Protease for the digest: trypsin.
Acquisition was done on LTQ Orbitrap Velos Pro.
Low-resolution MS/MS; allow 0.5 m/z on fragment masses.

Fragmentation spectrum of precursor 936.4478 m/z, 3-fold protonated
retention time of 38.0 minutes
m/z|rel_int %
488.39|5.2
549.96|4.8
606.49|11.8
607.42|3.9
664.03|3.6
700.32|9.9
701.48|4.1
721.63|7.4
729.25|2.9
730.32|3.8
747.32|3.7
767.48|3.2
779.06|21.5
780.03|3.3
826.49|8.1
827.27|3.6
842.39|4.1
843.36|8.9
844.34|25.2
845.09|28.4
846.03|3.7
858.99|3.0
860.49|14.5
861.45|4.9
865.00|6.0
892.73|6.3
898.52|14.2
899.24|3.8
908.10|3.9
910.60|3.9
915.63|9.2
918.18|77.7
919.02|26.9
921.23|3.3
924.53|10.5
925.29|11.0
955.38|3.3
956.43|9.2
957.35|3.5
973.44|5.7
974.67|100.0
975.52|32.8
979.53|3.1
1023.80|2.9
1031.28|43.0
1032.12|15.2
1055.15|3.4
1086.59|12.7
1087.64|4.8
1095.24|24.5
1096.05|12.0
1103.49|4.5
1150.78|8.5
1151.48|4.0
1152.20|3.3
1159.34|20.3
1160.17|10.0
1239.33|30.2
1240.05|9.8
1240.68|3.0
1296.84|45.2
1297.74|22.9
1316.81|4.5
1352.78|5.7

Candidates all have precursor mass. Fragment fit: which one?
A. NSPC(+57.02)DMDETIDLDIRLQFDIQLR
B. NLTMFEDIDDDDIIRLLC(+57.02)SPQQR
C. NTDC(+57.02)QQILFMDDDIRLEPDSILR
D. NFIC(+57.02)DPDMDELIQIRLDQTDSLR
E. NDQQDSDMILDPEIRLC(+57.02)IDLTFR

C. How many b and y ions does each candidate match? 3 for A, 4 for B, 21 for C, 8 for D and 3 for E.

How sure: confident, 99%
Peak annotations: 488.39 [y4], 700.32 [y6], 549.96 [y9^2], 664.03 [y11^2], 721.63 [y12^2], 779.06 [y13^2], 844.34 [y14^2], 918.18 [y15^2], 974.67 [y16^2], 1031.28 [y17^2], 1095.24 [y18^2], 1159.34 [y19^2], 1239.33 [y20^2], 826.49 [y20^3], 1296.84 [y21^2], 898.52 [y22^3], 747.32 [b6], 860.49 [b7], 973.44 [b8], 729.25 [b6-H2O], 842.39 [b7-H2O], 843.36 [b7-NH3], 955.38 [b8-H2O], 956.43 [b8-NH3], 606.49 [y10^2 or y15-H2O^3], 924.53 [y8-H2O or b15-H2O^2], 701.48 [y6+i], 861.45 [b7+i], 957.35 [b8-NH3+i]